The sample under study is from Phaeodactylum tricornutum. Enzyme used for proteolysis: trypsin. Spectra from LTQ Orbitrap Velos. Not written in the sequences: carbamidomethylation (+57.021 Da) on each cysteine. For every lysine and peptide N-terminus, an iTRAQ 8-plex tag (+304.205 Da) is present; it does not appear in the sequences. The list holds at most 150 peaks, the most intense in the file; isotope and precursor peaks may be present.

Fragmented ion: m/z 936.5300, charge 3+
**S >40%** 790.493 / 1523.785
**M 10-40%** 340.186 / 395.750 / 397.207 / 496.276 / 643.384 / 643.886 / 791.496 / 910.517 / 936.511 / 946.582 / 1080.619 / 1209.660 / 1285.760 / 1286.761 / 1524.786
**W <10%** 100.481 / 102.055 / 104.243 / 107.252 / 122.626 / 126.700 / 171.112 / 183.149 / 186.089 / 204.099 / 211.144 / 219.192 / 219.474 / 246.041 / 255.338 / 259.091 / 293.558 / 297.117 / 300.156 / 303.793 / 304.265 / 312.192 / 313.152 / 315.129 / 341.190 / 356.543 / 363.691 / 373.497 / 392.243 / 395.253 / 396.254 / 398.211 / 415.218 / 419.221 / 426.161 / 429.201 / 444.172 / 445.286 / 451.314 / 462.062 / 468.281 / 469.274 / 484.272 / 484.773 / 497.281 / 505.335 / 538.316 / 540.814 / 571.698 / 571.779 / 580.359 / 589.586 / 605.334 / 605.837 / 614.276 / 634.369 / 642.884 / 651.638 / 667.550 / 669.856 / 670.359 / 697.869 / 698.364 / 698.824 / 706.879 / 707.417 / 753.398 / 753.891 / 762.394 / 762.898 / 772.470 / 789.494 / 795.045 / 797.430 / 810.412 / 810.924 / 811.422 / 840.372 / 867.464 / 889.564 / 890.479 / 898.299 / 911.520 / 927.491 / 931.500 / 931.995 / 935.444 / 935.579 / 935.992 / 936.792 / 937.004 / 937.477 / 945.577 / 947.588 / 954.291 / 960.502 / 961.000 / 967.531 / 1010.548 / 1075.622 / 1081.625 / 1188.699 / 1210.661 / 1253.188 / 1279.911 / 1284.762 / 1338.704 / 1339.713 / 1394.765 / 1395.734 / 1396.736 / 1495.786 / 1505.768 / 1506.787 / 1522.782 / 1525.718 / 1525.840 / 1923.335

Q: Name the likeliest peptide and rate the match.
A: SLQYIGLEEGQPLEGVPIEK, probability 0.99

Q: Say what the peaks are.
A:
immonium E 102.055
internal-IG 171.112
internal-PL-CO 183.149
internal-PL 211.144
internal-EE 259.091
internal-EGQ-H2O 297.117
internal-GLE 300.156
internal-EGQ 315.129
internal-PLE 340.186
internal-PLE M+1 341.190
b_1 392.243
y_4²⁺ 395.750
y_4²⁺ M+1 396.254
internal-PLEG 397.207
internal-PLEG M+1 398.211
internal-EEGQ 444.172
y_5²⁺ 445.286
y_1 451.314
internal-PLEGV 496.276
internal-PLEGV M+1 497.281
b_2 505.335
y_7²⁺ 538.316
y_2 580.359
y_9-H2O²⁺ 634.369
y_9²⁺ 643.384
y_9²⁺ M+1 643.886
y_10²⁺ 707.417
y_4-H2O 772.470
y_4 790.493
y_4 M+1 791.496
y_5 889.564
y_6 946.582
y_6 M+1 947.588
y_7 1075.622
y_8 1188.699
y_9 1285.760
y_9 M+1 1286.761
b_10 1394.765
b_11-NH3 1505.768
b_11 1522.782

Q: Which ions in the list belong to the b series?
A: b1, b2, b10 and b11.